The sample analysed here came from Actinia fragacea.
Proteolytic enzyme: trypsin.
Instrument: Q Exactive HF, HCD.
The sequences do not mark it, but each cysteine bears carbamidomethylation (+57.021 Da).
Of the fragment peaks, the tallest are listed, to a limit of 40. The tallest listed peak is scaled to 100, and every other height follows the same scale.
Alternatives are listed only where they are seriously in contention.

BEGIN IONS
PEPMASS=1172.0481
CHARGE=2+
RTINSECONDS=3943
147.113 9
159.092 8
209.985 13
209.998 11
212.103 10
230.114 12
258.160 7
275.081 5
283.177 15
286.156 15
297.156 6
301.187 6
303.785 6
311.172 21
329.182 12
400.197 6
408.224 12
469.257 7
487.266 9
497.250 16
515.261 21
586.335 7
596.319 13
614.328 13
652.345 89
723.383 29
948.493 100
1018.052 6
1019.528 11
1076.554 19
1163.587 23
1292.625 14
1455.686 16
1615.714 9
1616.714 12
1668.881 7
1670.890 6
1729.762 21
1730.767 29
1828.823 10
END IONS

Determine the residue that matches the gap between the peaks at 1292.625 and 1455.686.
Delta = 163.061; match: tyrosine (Y) (residue mass 163.063).

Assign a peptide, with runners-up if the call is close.
AGTVWVNCYESGAPQAPFGGFK, probability 99%

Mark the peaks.
| m/z | ion |
|---|---|
| 948.493 | y9 |
| 652.345 | y6 |
| 1730.767 | y16 M+1 |
| 723.383 | y7 |
| 1163.587 | y12 |
| 311.172 | b4-H2O |
| 515.261 | b5 |
| 1729.762 | y16 |
| 1076.554 | y11 |
| 1455.686 | y14 |
| 497.250 | b5-H2O |
| 286.156 | VW internal |
| 1292.625 | y13 |
| 614.328 | b6 |
| 596.319 | b6-H2O |
| 329.182 | b4 |
| 408.224 | y4 |
| 1616.714 | y15 M+1 |
| 230.114 | b3 |
| 1019.528 | y10 |
| 1828.823 | y17 |
| 212.103 | b3-H2O |
| 487.266 | a5 |
| 1615.714 | y15 |
| 147.113 | y1 |
| 159.092 | immonium W |
| 258.160 | VW-CO internal |
| 586.335 | a6 |
| 297.156 | APQ internal |
| 301.187 | a4 |
| 400.197 | WVN internal |
| 275.081 | NC internal |

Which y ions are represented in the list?
y1, y4, y6, y7, y9, y10, y11, y12, y13, y14, y15, y16 and y17.

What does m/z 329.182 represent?
m/z: 329.182 | Ion: b4 | Description: the first 4 residues (AGTV), charge 1+